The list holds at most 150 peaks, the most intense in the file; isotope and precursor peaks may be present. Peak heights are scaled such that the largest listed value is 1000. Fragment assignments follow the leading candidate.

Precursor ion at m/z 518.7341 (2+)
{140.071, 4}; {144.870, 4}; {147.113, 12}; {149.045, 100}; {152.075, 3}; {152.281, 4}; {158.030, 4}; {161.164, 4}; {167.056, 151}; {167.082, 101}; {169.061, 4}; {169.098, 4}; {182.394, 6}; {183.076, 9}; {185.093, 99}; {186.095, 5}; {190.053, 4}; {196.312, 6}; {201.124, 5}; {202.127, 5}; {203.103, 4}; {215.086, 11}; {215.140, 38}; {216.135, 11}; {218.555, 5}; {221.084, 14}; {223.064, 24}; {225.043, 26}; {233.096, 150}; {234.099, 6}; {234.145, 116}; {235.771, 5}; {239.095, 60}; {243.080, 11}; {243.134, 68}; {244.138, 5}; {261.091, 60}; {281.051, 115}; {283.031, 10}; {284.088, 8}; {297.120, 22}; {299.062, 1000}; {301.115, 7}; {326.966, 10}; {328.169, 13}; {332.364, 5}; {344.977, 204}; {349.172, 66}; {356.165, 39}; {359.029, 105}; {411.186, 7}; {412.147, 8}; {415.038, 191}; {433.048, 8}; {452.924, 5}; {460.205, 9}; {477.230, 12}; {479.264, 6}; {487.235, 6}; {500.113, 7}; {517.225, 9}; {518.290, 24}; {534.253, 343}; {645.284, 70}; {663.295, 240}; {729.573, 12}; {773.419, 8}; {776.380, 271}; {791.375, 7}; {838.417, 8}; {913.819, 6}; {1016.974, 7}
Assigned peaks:
mz,ion
147.11,y1
234.15,y2
349.17,y3
477.23,y4
534.25,y5
663.30,y6
776.38,y7
261.09,b2
216.14,y2-H2O
460.21,y4-NH3
645.28,y6-H2O
243.08,b2-H2O
356.17,b3-H2O
233.10,a2
301.12,internal-GQD
234.10,a2 M+1
Best match: EMLEGQDSK (confident)
Modifications: none
Formula: C41H69N11O18S
Monoisotopic mass: 1035.4543 Da
Precursor mass error: -0.6 ppm
Explained intensity: 35%
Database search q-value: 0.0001
Source protein: WD repeat-containing protein 37 (Wdr37, Q8CBE3)
Stretches of unproven order: E1-M2

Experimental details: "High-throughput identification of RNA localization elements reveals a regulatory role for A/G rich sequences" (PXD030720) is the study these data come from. Source organism: Mus musculus. The study identifies RNA sequence elements in mouse 3′ UTRs that direct transcripts to neurites, using a massively parallel reporter assay in neuronal cell lines. Proteins binding the identified localization elements were found by pull-down with desthiobiotinylated RNA probes from lysates of differentiated CAD or N2a cells, followed by LC-MS/MS. Protein cleavage by trypsin. Acquisition was done on Q Exactive HF. Fragment peaks have been charge-reduced to 1+ wherever their charge could be determined.